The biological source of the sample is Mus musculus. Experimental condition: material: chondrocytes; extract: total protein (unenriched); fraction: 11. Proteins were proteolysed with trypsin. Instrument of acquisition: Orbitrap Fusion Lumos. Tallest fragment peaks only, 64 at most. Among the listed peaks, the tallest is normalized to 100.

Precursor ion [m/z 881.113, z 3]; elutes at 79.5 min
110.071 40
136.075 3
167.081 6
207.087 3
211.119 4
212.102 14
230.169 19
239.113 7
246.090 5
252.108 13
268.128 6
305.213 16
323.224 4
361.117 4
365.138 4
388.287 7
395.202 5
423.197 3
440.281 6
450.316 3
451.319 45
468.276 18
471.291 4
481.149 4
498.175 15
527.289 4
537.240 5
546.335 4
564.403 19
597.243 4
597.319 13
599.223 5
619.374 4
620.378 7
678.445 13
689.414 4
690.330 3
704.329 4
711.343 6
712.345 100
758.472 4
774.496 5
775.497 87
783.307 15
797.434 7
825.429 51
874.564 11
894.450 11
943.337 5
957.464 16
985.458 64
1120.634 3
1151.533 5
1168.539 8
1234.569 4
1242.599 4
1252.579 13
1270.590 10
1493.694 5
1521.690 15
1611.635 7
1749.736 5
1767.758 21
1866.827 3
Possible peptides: {"(tmtpro)-YEDIC(cam)PSTHNMDVPNIK(tmtpro)": "99%"}
PTMs: a TMTpro tag on the N-terminus, carbamidomethylation on C5 and a TMTpro tag on K17; Monoisotopic mass: 2640.3173 Da; Cleavages seen: 13 of 16; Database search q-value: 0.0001; Observed mass: 2640.317 Da; Stretches of unproven order: P6-T8, M11-D12
Assigned peaks:
110.071 imm H
136.075 imm Y
211.119 int TH-CO
212.102 int PN
239.113 int TH
246.090 int NM
252.108 int HN
305.213 tag ion
361.117 int NMD
423.197 int PSTH
440.281 a1
451.319 y1
468.276 b1
498.175 int HNMD
537.240 int PSTHN
564.403 y2
597.319 b2
678.445 y3
704.329 b9++
712.345 b3
758.472 y4-NH3
775.497 y4
797.434 a4
825.429 b4
874.564 y5
957.464 a5
985.458 b5
1120.634 y7
1151.533 b7-H2O
1242.599 a8
1252.579 b8-H2O
1270.590 b8
1493.694 a10
1521.690 b10
1749.736 b12-H2O
1767.758 b12
1866.827 b13